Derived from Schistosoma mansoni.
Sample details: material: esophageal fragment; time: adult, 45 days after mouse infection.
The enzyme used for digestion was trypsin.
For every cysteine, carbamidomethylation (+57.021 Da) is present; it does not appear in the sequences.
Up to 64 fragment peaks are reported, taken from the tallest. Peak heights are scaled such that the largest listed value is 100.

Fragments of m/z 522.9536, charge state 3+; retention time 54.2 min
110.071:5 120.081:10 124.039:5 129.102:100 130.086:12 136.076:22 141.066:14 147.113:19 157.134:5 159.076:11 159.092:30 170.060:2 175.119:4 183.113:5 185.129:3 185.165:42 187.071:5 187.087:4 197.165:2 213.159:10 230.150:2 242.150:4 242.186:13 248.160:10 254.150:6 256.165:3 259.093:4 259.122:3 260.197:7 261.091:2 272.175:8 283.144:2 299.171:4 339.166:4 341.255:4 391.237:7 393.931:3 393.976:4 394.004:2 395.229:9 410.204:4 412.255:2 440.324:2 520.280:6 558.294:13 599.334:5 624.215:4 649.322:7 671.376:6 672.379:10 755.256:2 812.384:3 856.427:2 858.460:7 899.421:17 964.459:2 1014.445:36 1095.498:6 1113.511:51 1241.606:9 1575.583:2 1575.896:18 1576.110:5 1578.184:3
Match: IVLKVDSYEEMLK
Probability: 99%
Modified residues: none | Monoisotopic mass: 1565.8375 Da | Precursor error: +0.9 ppm | Protein: peptidyl-tRNA hydrolase (G4VFP2) | Residues: 97-109 | Residues whose order the peaks leave open: I1-V2
Fragment annotation: 129.102: y1-H2O; 130.086: y1-NH3; 136.076: imm Y; 147.113: y1; 185.165: a2; 213.159: b2; 242.186: y2-H2O; 259.093: internal EE; 260.197: y2; 261.091: internal EM; 341.255: internal VLK; 391.237: y3; 440.324: internal VLKV; 520.280: y4; 649.322: y5; 812.384: y6; 899.421: y7; 1014.445: y8; 1095.498: y9-H2O; 1113.511: y9; 1241.606: y10